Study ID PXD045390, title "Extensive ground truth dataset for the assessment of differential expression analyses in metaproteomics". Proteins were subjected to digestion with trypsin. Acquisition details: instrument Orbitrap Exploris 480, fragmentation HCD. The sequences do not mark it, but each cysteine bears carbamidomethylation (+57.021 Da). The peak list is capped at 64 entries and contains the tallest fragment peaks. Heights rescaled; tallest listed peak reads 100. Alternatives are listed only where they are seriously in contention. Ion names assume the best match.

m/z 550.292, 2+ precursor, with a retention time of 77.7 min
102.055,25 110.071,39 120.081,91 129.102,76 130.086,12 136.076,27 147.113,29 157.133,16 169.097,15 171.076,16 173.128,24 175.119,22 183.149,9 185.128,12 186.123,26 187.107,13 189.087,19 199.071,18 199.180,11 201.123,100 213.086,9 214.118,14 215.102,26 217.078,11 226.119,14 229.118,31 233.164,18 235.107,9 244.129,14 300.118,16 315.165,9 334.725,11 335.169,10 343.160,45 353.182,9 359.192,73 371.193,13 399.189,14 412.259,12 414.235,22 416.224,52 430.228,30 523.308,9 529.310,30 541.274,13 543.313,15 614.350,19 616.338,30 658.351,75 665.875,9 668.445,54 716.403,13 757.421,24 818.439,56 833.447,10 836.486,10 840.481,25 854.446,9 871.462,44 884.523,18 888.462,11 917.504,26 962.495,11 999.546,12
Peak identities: y1 +R (175.119), y4 +PSG (416.224), y5 +I (529.310), y6 +E (658.351), y7 +V (757.421), y8 +N (871.462), b2 +DI (229.118), b3 +N (343.160), a2 (201.123), a3 (315.165), Imm-E (102.055)
Ranking:
#1 DINVEIPSGR - 99%
Modified residues: none
Calculated mass: 1098.5669 Da
Matched intensity: 29%
Neutral mass: 1098.569 Da
Residues whose order the peaks leave open: D1-I2, P7-G9
Probably mixed in: ESTVADKVGFALAPDK, charge 3, m/z 549.96; its peaks: y1 (147.113), y3 (359.192), y4 (430.228), y5 (543.313), y6 (614.350), y8 (818.439), y9 (917.504)